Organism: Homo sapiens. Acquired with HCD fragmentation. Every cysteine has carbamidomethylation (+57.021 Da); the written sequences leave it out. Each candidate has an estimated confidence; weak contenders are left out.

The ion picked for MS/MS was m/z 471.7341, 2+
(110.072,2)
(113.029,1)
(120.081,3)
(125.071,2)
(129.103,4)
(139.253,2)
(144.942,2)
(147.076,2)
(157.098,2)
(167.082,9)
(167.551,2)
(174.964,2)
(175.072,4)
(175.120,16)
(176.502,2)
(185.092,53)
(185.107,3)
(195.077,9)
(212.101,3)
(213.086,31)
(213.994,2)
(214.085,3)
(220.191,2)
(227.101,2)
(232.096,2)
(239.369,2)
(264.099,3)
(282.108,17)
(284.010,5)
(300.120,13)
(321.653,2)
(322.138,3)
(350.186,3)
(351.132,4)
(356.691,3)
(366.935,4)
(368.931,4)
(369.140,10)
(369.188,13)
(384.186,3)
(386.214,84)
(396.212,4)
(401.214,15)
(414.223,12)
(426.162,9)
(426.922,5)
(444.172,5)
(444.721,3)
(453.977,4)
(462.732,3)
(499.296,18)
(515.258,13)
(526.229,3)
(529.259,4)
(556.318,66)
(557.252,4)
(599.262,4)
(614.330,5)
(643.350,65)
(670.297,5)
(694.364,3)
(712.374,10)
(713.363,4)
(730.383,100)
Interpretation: DPSSGLPNR
Confidence: 0.99
Runners-up: none in contention
Theoretical neutral mass: 941.4567 Da
Error: -3.2 ppm
Share of listed intensity explained: 80%
Species: Homo sapiens
Precursor neutral mass: 941.454 Da
Stretches of unproven order: P7-N8
What each peak is:
147.076	int SS-28
175.072	int SS
175.120	y1
185.092	a2
195.077	b2-18
212.101	int PN
213.086	b2
282.108	b3-18
300.120	b3
356.691	y7-18^2+
369.140	b4-18
369.188	y3-17
386.214	y3
414.223	y8^2+
426.162	b5-18
444.172	b5
462.732	precursor-18^2+
499.296	y4
529.259	a6
556.318	y5
557.252	b6
643.350	y6
712.374	y7-18
713.363	y7-17
730.383	y7